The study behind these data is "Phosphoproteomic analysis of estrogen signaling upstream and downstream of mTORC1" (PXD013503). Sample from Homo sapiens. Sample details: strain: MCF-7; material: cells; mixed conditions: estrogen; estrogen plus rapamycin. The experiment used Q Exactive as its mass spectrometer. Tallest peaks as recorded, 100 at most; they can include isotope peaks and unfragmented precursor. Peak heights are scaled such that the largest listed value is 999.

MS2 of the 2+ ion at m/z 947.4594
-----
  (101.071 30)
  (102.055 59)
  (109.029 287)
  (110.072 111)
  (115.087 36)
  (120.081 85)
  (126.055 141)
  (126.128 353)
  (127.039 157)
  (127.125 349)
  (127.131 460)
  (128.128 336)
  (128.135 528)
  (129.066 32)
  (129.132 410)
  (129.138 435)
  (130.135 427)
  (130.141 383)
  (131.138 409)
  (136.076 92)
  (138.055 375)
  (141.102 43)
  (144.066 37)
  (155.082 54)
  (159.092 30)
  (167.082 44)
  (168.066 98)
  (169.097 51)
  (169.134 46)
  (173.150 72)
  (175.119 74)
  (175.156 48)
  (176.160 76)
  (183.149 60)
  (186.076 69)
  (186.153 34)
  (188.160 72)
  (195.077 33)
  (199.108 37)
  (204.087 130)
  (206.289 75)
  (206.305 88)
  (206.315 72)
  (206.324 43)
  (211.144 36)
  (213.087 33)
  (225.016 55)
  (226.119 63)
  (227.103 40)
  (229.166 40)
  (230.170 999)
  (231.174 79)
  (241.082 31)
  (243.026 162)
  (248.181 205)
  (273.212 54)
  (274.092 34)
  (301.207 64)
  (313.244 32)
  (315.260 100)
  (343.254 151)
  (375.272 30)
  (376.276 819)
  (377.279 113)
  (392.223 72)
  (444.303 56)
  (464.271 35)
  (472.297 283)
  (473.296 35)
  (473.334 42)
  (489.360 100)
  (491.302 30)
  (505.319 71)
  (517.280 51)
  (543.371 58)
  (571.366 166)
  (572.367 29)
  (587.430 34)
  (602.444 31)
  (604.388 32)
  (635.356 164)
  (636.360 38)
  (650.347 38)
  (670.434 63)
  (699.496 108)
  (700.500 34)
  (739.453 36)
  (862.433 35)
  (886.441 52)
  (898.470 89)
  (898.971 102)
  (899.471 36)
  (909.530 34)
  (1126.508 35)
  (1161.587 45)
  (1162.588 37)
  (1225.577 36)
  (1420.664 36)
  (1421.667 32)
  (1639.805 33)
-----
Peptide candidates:
1) (+229.16)-LEVVS(+79.97)FC(+57.02)DSGDK(+229.16) (near certain, 99%)
Backbone bonds with an ion: 7 of 11 | Source protein: ATPase family AAA domain-containing protein 2B (ATAD2B, Q9ULI0) | Species: Homo sapiens
Annotated peaks:
- y_1+ +K(+229.16), 376.276
- y_2+ +D, 491.302
- y_4+ +SG, 635.356
- b_1+ +(+229.16)-L, 343.254
- b_2+ +E, 472.297
- b_3+ +V, 571.366
- b_4+ +V, 670.434
- y_2-H2O+, 473.296
- y_9-H3PO4+, 1225.577
- b_5-H3PO4+, 739.453
- b_8-H3PO4+, 1161.587
- b_11-H3PO4+, 1420.664
- a_1+, 315.260
- a_2+, 444.303
- a_3+, 543.371
- precursor-H3PO4++, 898.470
- imm E, 102.055
- imm F, 120.081
- cleaved tag, 230.170
- tag reporter, 126.128
- tag reporter, 127.125
- tag reporter, 127.131
- tag reporter, 128.128
- tag reporter, 128.135
- tag reporter, 129.132
- tag reporter, 129.138
- tag reporter, 130.135
- tag reporter, 130.141
- tag reporter, 131.138
- cleaved tag isotope, 231.174
- y_1+ isotope, 377.279
- b_3+ isotope, 572.367
- y_4+ isotope, 636.360
- precursor-H3PO4++ isotope, 898.971
- precursor-H3PO4++ 2nd isotope, 899.471
- b_8-H3PO4+ isotope, 1162.588
- b_11-H3PO4+ isotope, 1421.667